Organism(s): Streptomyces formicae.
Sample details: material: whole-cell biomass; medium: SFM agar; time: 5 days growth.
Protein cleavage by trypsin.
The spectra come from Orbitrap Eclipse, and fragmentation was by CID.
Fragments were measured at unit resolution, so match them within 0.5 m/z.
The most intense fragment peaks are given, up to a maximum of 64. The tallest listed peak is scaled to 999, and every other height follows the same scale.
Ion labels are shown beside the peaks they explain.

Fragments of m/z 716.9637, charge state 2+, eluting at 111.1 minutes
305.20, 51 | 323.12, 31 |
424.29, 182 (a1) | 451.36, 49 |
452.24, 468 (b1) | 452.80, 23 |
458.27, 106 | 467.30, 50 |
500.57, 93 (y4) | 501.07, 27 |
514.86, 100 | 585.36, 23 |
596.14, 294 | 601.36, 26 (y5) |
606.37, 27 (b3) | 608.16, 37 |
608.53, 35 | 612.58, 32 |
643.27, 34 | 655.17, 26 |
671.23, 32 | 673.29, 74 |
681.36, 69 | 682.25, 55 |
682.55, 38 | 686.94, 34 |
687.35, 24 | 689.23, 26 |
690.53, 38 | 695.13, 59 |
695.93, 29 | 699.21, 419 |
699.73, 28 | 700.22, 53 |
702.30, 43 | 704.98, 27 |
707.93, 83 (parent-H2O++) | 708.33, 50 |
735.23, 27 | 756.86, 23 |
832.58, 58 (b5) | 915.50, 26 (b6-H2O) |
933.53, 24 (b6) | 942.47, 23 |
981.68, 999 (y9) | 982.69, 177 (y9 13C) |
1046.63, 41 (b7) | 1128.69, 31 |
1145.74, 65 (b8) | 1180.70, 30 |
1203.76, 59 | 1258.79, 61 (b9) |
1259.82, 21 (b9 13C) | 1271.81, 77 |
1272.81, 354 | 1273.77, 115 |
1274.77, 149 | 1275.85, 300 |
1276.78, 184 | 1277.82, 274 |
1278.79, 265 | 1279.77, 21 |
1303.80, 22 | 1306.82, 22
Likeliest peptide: [TMTpro]-FPGLLTLVLR (99%)
PTMs: a TMTpro tag on the N-terminus
Elemental formula: C63[13C]7H118N14[15N]2O15
Calculated mass: 1431.9138 Da
Explained intensity: 37%
Bond coverage: 7 of 9
Taxon: Streptomyces formicae
Measured neutral mass: 1431.913 Da